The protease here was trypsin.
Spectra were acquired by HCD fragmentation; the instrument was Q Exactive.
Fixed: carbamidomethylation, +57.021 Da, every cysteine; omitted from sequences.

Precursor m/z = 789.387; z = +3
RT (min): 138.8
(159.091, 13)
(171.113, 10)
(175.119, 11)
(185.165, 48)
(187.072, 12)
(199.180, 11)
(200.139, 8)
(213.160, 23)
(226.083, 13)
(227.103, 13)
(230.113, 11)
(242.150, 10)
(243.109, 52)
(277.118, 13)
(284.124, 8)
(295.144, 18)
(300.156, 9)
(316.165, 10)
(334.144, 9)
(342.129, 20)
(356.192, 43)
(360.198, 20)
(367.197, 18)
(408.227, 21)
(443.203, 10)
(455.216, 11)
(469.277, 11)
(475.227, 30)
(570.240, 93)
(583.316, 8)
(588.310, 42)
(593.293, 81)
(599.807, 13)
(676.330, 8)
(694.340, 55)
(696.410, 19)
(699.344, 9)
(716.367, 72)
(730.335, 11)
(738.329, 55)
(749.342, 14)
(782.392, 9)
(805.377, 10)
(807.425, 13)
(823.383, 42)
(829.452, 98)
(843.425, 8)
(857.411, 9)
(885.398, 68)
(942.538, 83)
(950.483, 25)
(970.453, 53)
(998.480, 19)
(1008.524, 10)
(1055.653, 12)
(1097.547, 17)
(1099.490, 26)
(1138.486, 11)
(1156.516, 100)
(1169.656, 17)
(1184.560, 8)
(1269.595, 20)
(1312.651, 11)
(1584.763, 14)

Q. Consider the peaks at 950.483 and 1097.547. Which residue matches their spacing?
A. Difference 147.064, in line with phenylalanine (F) (residue mass 147.068).

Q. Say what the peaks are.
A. {"a2+": 185.165, "b2+": 213.160, "DPA internal": 284.124, "IGE internal": 300.156, "PAF internal": 316.165, "PED internal": 342.129, "y3+": 367.197, "PEDL internal": 455.216, "PEDLD internal": 570.240, "y5+": 593.293, "y6-H2O+": 676.330, "y6+": 694.340, "b7+": 782.392, "y7-H2O+": 805.377, "y7+": 823.383, "b9+": 950.483, "y8+": 970.453, "b10+": 1097.547, "y9+": 1099.490, "y10+": 1156.516, "y11+": 1269.595, "y14+": 1584.763}

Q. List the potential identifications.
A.
- IVPEDLDPAFIGEFETPEGYK (confident, 99%)
Probably co-isolated: NQILNLTTDNANILLQIDNAR [z=3] - y1+ 175.119, b2+ 243.109, b3+ 356.192, y3+ 360.198, b4+ 469.277, y4+ 475.227, b5+ 583.316, y5+ 588.310, y6+ 716.367, y7+ 829.452, y8+ 942.538, y10+ 1169.656, b12+ 1312.651